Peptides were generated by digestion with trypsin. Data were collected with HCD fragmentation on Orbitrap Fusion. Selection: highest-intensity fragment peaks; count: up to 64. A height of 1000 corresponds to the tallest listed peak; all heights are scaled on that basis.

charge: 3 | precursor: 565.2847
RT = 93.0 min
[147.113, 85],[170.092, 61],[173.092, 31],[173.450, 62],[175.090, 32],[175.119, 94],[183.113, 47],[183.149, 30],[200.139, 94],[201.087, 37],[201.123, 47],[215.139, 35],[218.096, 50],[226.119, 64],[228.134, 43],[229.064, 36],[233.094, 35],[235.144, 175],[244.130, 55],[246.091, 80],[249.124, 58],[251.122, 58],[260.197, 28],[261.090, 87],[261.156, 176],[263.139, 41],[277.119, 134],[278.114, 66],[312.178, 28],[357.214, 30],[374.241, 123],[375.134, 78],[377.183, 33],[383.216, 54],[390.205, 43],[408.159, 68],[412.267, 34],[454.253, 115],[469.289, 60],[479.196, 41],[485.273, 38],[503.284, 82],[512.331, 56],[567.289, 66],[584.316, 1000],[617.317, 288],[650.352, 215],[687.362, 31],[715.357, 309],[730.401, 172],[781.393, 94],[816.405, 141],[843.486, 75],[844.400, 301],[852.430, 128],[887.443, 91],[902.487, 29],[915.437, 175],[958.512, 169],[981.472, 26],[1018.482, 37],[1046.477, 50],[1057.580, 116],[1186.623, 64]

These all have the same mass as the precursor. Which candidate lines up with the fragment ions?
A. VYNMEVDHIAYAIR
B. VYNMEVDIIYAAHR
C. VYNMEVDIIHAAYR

Answer: B
The b and y ions that match come to 7 for A, 12 for B and 9 for C.

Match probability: 99%
Interpreted peaks: 175.119 (y1), 312.178 (y2), 383.216 (y3), 454.253 (y4), 617.317 (y5), 730.401 (y6), 843.486 (y7), 958.512 (y8), 1057.580 (y9), 1186.623 (y10), 263.139 (b2), 377.183 (b3), 235.144 (a2), 375.134 (NME internal)
Likely co-fragmented peptide: RIAAGDMEAMFELNK (3+), giving 147.113 (y1), 261.156 (y2), 374.241 (y3), 412.267 (b4), 469.289 (b5), 503.284 (y4), 584.316 (b6), 650.352 (y5), 715.357 (b7), 781.393 (y6), 844.400 (b8), 852.430 (y7), 915.437 (b9), 981.472 (y8), 1046.477 (b10)